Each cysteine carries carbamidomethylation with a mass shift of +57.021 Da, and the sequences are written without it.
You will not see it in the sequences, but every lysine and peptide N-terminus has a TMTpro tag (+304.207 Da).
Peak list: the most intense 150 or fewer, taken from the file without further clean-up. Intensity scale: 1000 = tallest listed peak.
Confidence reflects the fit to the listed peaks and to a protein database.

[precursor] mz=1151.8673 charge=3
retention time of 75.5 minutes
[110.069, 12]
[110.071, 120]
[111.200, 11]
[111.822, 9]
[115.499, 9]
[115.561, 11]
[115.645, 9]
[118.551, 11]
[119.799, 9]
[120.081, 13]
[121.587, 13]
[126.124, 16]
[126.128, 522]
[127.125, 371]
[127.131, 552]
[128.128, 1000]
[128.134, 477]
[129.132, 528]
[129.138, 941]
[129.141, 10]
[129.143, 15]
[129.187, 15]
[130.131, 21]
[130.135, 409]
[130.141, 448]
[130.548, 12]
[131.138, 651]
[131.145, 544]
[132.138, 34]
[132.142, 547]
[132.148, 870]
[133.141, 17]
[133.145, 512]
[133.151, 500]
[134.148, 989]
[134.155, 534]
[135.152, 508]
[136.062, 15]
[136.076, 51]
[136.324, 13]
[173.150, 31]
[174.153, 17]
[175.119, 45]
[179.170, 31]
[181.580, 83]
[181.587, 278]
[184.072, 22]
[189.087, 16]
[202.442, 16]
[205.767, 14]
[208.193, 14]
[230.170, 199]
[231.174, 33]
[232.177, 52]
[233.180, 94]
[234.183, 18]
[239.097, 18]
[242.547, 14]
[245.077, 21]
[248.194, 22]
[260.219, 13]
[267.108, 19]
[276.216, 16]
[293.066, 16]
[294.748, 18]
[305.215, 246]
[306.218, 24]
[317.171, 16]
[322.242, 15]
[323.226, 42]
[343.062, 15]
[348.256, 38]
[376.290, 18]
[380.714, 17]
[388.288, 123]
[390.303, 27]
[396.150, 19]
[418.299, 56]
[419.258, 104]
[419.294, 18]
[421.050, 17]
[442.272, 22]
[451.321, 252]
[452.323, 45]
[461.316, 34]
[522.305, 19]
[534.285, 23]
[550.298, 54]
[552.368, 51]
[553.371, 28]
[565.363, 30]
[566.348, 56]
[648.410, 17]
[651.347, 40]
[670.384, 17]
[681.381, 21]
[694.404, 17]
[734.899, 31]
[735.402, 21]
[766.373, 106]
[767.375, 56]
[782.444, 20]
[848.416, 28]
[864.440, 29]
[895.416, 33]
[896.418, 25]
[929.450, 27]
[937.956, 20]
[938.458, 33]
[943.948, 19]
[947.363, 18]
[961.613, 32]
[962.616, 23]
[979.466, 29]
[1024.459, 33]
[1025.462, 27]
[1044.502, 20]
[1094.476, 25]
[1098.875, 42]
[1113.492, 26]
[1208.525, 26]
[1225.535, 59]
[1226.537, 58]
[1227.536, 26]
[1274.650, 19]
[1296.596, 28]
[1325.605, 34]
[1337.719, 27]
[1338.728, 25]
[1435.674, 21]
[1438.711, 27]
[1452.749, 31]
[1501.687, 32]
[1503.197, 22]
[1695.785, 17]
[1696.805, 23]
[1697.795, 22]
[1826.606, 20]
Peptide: NMTDEESNVISM(ox)SEGKDS(ph)NDDK
Probability correct: 98%
Chemical formula: C118[13C]21H229N30[15N]6O58PS2 | Mass error: +0.5 ppm | Intensity explained: 82% | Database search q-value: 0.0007 | Measured neutral mass: 3452.580 Da | Order not shown by the fragments: S7-N8, V9-S13, E14-N19
What each peak is:
- 126.124: reporter ion
- 126.128: reporter ion
- 127.125: reporter ion
- 127.131: reporter ion
- 128.128: reporter ion
- 128.134: reporter ion
- 129.132: reporter ion
- 129.138: reporter ion
- 129.141: reporter ion
- 129.143: reporter ion
- 130.131: reporter ion
- 130.135: reporter ion
- 130.141: reporter ion
- 131.138: reporter ion
- 131.145: reporter ion
- 132.138: reporter ion
- 132.142: reporter ion
- 132.148: reporter ion
- 133.141: reporter ion
- 133.145: reporter ion
- 133.151: reporter ion
- 134.148: reporter ion
- 134.155: reporter ion
- 135.152: reporter ion
- 305.215: whole tag
- 306.218: whole tag M+1
- 419.258: b1+
- 451.321: y1+
- 452.323: y1+ M+1
- 522.305: a2+
- 550.298: b2+
- 566.348: y2+
- 651.347: b3+
- 681.381: y3+
- 734.899: y8-H3PO4++
- 735.402: y8-H3PO4++ M+1
- 766.373: b4+
- 767.375: b4+ M+1
- 848.416: y9++
- 864.440: y5-H3PO4+
- 895.416: b5+
- 896.418: b5+ M+1
- 979.466: y6-H3PO4+
- 1024.459: b6+
- 1025.462: b6+ M+1
- 1225.535: b8+
- 1226.537: b8+ M+1
- 1227.536: b8+ M+2

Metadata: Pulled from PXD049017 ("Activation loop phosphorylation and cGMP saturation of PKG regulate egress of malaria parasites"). Organism(s): Plasmodium falciparum 3D7. Sample details: strain: 3D7; material: schizonts; treatment: compound 2 for 2 h then washout for 15 min; extract: phosphopeptides (SMOAC TiO2 and Fe-NTA), high pH reversed-phase fraction; tmt mix: PKG-GFP control, pkg T695A and pkg T695E lines (rapamycin treated), 3 biological x 2 technical replicates; fraction: 4. The digest was prepared with trypsin. Data were collected with HCD fragmentation on Orbitrap Eclipse.